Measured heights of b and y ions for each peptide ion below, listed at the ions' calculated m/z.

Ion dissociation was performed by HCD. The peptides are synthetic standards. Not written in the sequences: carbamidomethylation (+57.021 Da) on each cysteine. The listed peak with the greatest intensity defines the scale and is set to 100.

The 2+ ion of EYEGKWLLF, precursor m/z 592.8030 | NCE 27
- 166.086 (100) (y1),
- 279.170 (52) (y2),
- 293.113 (12) (b2),
- 422.156 (2) (b3),
- 453.721 (3) (b7(2+)),
- 479.177 (2) (b4),
- 510.263 (2) (b8(2+)),
- 706.429 (3) (y5),
- 763.450 (24) (y6),
- 793.352 (5) (b6),
- 892.493 (25) (y7),
- 906.436 (23) (b7),
- 1019.520 (21) (b8)

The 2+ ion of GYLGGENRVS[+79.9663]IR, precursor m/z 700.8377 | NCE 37
- 175.119 (100) (y1),
- 221.092 (66) (b2),
- 288.203 (40) (y2),
- 334.176 (14) (b3),
- 477.232 (4) (y7(2+)),
- 554.270 (4) (y4),
- 847.406 (19) (b8),
- 946.474 (5) (b9),
- 1067.499 (8) (y9)

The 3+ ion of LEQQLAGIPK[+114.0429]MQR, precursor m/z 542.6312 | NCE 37
- 175.119 (11) (y1),
- 243.134 (8) (b2),
- 303.178 (4) (y2),
- 371.193 (6) (b3),
- 387.208 (67) (y5(2+)),
- 434.218 (17) (y3),
- 499.251 (11) (b4),
- 612.335 (8) (b5),
- 676.356 (18) (y4),
- 683.372 (5) (b6),
- 740.394 (5) (b7),
- 773.409 (100) (y5),
- 886.493 (3) (y6),
- 943.514 (14) (y7),
- 1014.551 (12) (y8),
- 1127.635 (6) (y9)

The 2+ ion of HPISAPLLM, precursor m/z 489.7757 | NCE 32
- 150.058 (67) (y1),
- 235.119 (23) (b2),
- 263.142 (38) (y2),
- 302.166 (12) (b6(2+)),
- 348.203 (8) (b3),
- 415.250 (2) (b8(2+)),
- 435.235 (3) (b4),
- 506.272 (67) (b5),
- 603.325 (6) (b6),
- 716.409 (100) (b7),
- 829.493 (15) (b8)

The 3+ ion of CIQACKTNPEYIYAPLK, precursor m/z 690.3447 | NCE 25
- 147.113 (21) (y1),
- 274.122 (24) (b2),
- 357.250 (18) (y3),
- 402.181 (19) (b3),
- 428.287 (12) (y4),
- 473.218 (17) (b4),
- 488.721 (9) (b8(2+)),
- 547.300 (55) (y9(2+)),
- 591.350 (26) (y5),
- 683.300 (8) (b11(2+)),
- 704.434 (18) (y6),
- 798.908 (9) (y13(2+)),
- 834.427 (21) (y14(2+)),
- 867.497 (45) (y7),
- 898.456 (28) (y15(2+)),
- 976.434 (25) (b8),
- 996.540 (12) (y8),
- 1093.593 (100) (y9)

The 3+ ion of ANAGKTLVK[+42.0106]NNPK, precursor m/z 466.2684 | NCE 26
- 147.113 (3) (y1),
- 186.087 (34) (b2),
- 244.166 (11) (y2),
- 257.124 (7) (b3),
- 321.682 (10) (y5(2+)),
- 358.208 (9) (y3),
- 371.216 (14) (y6(2+)),
- 472.251 (22) (y4),
- 478.282 (2) (y8(2+)),
- 542.330 (8) (y9(2+)),
- 570.840 (43) (y10(2+)),
- 606.359 (100) (y11(2+)),
- 642.357 (60) (y5),
- 656.373 (5) (b7),
- 663.380 (31) (y12(2+)),
- 741.425 (21) (y6),
- 755.441 (7) (b8),
- 854.509 (9) (y7),
- 955.557 (17) (y8)

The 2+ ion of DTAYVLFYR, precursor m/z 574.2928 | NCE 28
- 175.119 (7) (y1),
- 217.082 (24) (b2),
- 288.119 (37) (b3),
- 338.182 (11) (y2),
- 349.205 (1) (y5(2+)),
- 430.737 (2) (y6(2+)),
- 451.182 (22) (b4),
- 466.255 (1) (y7(2+)),
- 485.251 (40) (y3),
- 550.251 (9) (b5),
- 598.335 (94) (y4),
- 663.335 (3) (b6),
- 697.403 (100) (y5),
- 860.466 (86) (y6),
- 931.504 (60) (y7)

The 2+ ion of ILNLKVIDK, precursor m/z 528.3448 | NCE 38
- 147.113 (53) (y1),
- 227.175 (56) (b2),
- 262.140 (65) (y2),
- 341.218 (63) (b3),
- 358.239 (6) (y6(2+)),
- 375.224 (42) (y3),
- 415.261 (22) (y7(2+)),
- 454.302 (7) (b4),
- 455.292 (100) (b8(2+)),
- 471.803 (37) (y8(2+)),
- 474.292 (71) (y4),
- 582.397 (4) (b5),
- 602.387 (65) (y5),
- 681.466 (25) (b6),
- 715.471 (46) (y6),
- 829.514 (92) (y7),
- 942.598 (34) (y8)